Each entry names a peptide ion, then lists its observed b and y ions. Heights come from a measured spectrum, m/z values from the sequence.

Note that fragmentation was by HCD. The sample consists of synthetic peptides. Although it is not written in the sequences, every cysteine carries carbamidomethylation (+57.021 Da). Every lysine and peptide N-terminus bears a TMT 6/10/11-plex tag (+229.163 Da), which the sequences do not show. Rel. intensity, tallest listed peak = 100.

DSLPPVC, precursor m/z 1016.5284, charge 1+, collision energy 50
m=545.313 i=1 b3
m=472.222 i=2 y4
m=432.229 i=31 b2
m=375.170 i=5 y3
m=345.197 i=100 b1
m=278.117 i=9 y2
m=179.048 i=31 y1

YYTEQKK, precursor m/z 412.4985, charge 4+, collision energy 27
m=657.345 i=4 b3
m=556.297 i=66 b2
m=546.345 i=71 y5^2
m=495.821 i=54 y4^2
m=431.300 i=100 y3^2
m=376.276 i=18 y1
m=367.270 i=28 y2^2
m=364.566 i=2 y5^3
m=287.869 i=2 y3^3

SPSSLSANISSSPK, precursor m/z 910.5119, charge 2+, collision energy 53
m=973.515 i=8 b8
m=859.472 i=5 b7
m=788.435 i=16 b6
m=734.425 i=4 y5
m=701.403 i=15 b5
m=647.393 i=4 y4
m=588.319 i=55 b4
m=560.314 i=33 y9^2
m=501.287 i=33 b3
m=473.328 i=49 y2
m=414.255 i=3 b2
m=376.276 i=44 y1
m=317.202 i=100 b1

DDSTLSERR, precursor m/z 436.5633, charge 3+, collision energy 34
m=977.462 i=15 b7
m=848.420 i=6 b6
m=761.388 i=9 b5
m=648.304 i=70 b4
m=567.285 i=33 b8^2
m=547.256 i=36 b3
m=482.246 i=36 y8^2
m=460.224 i=64 b2
m=424.733 i=100 y7^2
m=345.197 i=12 b1
m=331.220 i=9 y2
m=330.693 i=9 y5^2
m=274.151 i=9 y4^2
m=230.635 i=3 y3^2
m=175.119 i=82 y1
m=166.114 i=82 y2^2

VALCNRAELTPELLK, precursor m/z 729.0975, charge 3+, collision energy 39
m=1242.751 i=4 y9
m=1014.572 i=35 b7
m=929.027 i=12 y14^2
m=905.508 i=5 b14^2
m=893.508 i=5 y13^2
m=848.966 i=9 b13^2
m=836.966 i=3 y12^2
m=828.539 i=48 y5
m=792.424 i=32 b12^2
m=787.433 i=8 b5
m=756.951 i=4 y11^2
m=731.486 i=7 y4
m=699.930 i=2 y10^2
m=679.377 i=12 b10^2
m=673.390 i=15 b4
m=628.853 i=8 b9^2
m=602.444 i=32 y3
m=572.311 i=28 b8^2
m=513.360 i=29 b3
m=507.789 i=3 b7^2
m=489.360 i=40 y2
m=472.271 i=10 b6^2
m=414.773 i=7 y5^2
m=400.276 i=35 b2
m=376.276 i=100 y1
m=329.239 i=37 b1

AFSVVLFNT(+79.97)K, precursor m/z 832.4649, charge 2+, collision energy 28
m=1363.722 i=4 y9
m=1216.654 i=4 y8
m=1129.622 i=5 y7
m=1107.640 i=16 b8
m=1030.554 i=10 y6
m=993.597 i=19 b7
m=931.485 i=14 y5
m=846.529 i=37 b6
m=818.401 i=15 y4
m=733.445 i=41 b5
m=671.333 i=6 y3
m=634.376 i=34 b4
m=535.308 i=18 b3
m=448.276 i=20 b2
m=376.276 i=100 y1
m=301.207 i=23 b1

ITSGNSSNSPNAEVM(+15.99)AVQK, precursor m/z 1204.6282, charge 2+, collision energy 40
m=1587.781 i=13 b14
m=1488.713 i=34 b13
m=1359.670 i=26 b12
m=1288.633 i=24 b11
m=1077.537 i=79 b9
m=1033.505 i=7 y18^2
m=990.505 i=75 b8
m=876.462 i=31 b7
m=821.475 i=7 y5
m=789.430 i=35 b6
m=702.398 i=52 b5
m=674.440 i=63 y4
m=603.403 i=52 y3
m=588.355 i=19 b4
m=531.334 i=30 b3
m=504.334 i=100 y2
m=444.302 i=50 b2
m=376.276 i=86 y1
m=343.254 i=76 b1

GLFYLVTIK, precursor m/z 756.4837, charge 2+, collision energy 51
m=922.560 i=2 b6
m=823.492 i=13 b5
m=710.407 i=47 b4
m=689.476 i=3 y4
m=590.407 i=8 y3
m=547.344 i=91 b3
m=489.360 i=9 y2
m=400.276 i=95 b2
m=376.276 i=30 y1
m=287.192 i=100 b1

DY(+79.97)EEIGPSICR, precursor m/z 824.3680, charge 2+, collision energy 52
m=1016.418 i=3 b6
m=959.396 i=6 b5
m=846.312 i=43 b4
m=802.424 i=7 y7
m=717.269 i=45 b3
m=632.318 i=7 y5
m=588.227 i=33 b2
m=448.234 i=9 y3
m=345.197 i=100 b1
m=335.150 i=16 y2
m=175.119 i=62 y1

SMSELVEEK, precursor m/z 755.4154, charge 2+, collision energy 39
m=1193.629 i=8 y8
m=1134.555 i=13 b8
m=1062.588 i=14 y7
m=1005.512 i=24 b7
m=975.556 i=7 y6
m=876.470 i=37 b6
m=846.513 i=17 y5
m=777.401 i=70 b5
m=733.429 i=33 y4
m=664.317 i=100 b4
m=634.361 i=48 y3
m=535.275 i=30 b3
m=505.318 i=50 y2
m=448.243 i=36 b2
m=376.276 i=80 y1
m=317.202 i=69 b1